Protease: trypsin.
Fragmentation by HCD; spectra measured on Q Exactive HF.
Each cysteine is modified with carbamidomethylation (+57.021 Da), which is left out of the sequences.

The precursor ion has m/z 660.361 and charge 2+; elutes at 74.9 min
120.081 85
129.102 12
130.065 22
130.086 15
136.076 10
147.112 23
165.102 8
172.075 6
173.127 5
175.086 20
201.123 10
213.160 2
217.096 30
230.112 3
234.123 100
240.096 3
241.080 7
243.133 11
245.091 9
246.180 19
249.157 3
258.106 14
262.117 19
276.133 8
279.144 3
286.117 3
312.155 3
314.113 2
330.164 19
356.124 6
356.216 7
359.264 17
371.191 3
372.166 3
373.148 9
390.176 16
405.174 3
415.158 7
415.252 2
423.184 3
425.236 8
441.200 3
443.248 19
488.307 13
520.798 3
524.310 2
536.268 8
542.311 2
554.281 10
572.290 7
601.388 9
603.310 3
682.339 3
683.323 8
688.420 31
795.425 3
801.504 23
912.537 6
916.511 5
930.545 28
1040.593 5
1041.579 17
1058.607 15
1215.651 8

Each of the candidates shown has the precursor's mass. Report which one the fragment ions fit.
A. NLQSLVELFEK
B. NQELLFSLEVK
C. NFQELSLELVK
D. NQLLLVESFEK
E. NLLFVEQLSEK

C
Number of matched b and y ions: 1 for A, 3 for B, 11 for C, 1 for D and 1 for E.

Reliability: 99%
Peaks accounted for:
a2+ 234.123
immonium F 120.081
y6+ 688.420
y8+ 930.545
y7+ 801.504
y1+ 147.112
b2+ 262.117
ELSL internal 443.248
ELS internal 330.164
y2+ 246.180
y9-NH3+ 1041.579
y3+ 359.264
b3+ 390.176
y1-NH3+ 130.086
y9+ 1058.607
QE internal 258.106
y4+ 488.307
y1-H2O+ 129.102
EL internal 243.133
LS internal 201.123
b3-NH3+ 373.148
b2-NH3+ 245.091
y5+ 601.388
FQ internal 276.133
LEL internal 356.216
y8-H2O+ 912.537
LS-CO internal 173.127
y9-H2O+ 1040.593
FQE internal 405.174
y9-H2O++ 520.798
ELS-H2O internal 312.155
QE-CO internal 230.112
QEL internal 371.191
b3-H2O+ 372.166
QE-H2O internal 240.096
LV internal 213.160